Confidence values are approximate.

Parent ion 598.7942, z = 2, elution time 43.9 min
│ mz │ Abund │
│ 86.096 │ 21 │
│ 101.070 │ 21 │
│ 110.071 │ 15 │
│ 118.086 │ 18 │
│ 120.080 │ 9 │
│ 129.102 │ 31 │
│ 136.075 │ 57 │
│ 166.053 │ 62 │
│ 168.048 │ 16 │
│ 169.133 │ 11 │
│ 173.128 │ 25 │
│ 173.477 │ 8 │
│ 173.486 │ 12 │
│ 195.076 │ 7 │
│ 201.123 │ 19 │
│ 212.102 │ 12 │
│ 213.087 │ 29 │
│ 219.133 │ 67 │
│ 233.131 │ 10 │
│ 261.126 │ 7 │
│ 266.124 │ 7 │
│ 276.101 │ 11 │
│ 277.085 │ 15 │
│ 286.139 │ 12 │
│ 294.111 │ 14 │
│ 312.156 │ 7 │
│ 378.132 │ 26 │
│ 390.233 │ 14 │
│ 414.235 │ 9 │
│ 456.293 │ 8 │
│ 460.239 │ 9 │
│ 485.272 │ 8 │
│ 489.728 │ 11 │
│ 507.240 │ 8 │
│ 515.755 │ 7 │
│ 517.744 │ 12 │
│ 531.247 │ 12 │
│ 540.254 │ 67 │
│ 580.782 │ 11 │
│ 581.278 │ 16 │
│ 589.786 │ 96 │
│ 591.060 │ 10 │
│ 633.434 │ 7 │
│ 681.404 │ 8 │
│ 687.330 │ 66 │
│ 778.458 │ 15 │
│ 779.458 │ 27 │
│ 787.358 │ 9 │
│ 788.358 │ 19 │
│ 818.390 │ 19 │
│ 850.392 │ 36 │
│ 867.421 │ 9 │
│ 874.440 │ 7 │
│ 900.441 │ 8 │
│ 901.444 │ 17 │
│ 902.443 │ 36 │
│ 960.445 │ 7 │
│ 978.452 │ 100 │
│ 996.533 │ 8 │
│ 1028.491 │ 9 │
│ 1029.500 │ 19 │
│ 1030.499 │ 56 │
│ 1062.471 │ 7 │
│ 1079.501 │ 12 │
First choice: KGIDASDYQTV [0.99]
Chemical formula: C51H81N13O20
Monoisotopic mass: 1195.5721 Da
Precursor error: +1.5 ppm
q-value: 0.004
Labelled peaks: 86.10 [Imm-L/I], 101.07 [Imm-Q], 118.09 [y1], 136.08 [Imm-Y], 201.12 [y2-H2O], 219.13 [y2], 286.14 [int(GID)], 414.24 [b4], 485.27 [b5], 489.73 [b9++], 531.25 [b10-H2O++], 540.25 [b10++], 589.79 [prec-H2O++], 687.33 [b7], 850.39 [b8], 960.45 [b9-H2O], 978.45 [b9], 1062.47 [b10-NH3], 1079.50 [b10]

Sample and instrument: The material is from Homo sapiens. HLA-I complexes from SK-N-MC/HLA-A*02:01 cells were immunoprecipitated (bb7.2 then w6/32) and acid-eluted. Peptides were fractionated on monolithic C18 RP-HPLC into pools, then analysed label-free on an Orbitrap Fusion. The samples were not digested with a protease. Spectra were acquired by HCD fragmentation; the instrument was Orbitrap Fusion.